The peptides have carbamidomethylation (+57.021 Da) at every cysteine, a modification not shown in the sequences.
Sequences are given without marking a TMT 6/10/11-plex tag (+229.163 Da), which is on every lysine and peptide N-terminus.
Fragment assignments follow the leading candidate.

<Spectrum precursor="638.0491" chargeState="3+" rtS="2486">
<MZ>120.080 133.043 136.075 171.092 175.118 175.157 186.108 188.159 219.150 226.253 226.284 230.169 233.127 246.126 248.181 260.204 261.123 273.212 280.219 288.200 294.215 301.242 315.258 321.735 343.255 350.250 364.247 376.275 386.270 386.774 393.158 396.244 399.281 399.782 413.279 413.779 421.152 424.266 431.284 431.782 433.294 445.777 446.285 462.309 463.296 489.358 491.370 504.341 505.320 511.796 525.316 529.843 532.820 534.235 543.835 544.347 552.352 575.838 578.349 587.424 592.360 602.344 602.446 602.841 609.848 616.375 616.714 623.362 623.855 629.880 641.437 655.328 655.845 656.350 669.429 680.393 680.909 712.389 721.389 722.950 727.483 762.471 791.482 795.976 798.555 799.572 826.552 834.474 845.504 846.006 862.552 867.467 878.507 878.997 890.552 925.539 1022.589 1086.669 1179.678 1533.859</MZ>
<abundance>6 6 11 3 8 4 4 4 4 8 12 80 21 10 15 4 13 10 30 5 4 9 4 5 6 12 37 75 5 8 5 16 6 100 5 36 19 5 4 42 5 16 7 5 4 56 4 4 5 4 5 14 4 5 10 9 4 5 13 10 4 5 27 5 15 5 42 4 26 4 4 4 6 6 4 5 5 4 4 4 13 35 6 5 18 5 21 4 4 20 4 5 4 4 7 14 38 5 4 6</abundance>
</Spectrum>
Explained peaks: whole tag = 230.169, y1 = 376.275, y2 = 489.358, prec-CH4SO^3 = 616.714, y6 = 1022.589, y4 = 762.471, y3 = 602.446, b4-CH4SO = 826.552, PYC internal = 421.152, b4^2 = 445.777, b3^2 = 396.244, y5 = 925.539, b3-CH4SO = 727.483, Imm-Y = 136.075, b1 = 587.424, b4 = 890.552, Imm-C(cam) = 133.043, b7^2 M+1 = 656.350, b7^2 = 655.845, b3 = 791.482, b6^2 = 575.838, b6-CH4SO = 1086.669, PYCI internal = 534.235, y6^2 = 511.796, a4 = 862.552, b8^2 = 712.389, b1^2 = 294.215
Top candidate: KM(ox)GVPYCIIK
Certainty: very strong, 99%
Competing matches: none in contention
Calculated mass: 1911.1294 Da
Backbone bonds with an ion: 8 of 9
Source protein: Large ribosomal subunit protein eL8 (RPL7A, P62424)
Residues: 176-185
Observed mass: 1911.125 Da
Residues whose order the peaks leave open: M2-G3

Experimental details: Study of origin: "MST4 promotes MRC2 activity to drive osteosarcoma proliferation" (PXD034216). Organism: Homo sapiens. Conditions of this sample: strain: SaOS-2; material: osteosarcoma cells; tmt mix: MST4 overexpression and empty vector control, three replicates each. Proteins were subjected to digestion with trypsin. Tandem mass spectra were obtained on Orbitrap Fusion by means of HCD fragmentation.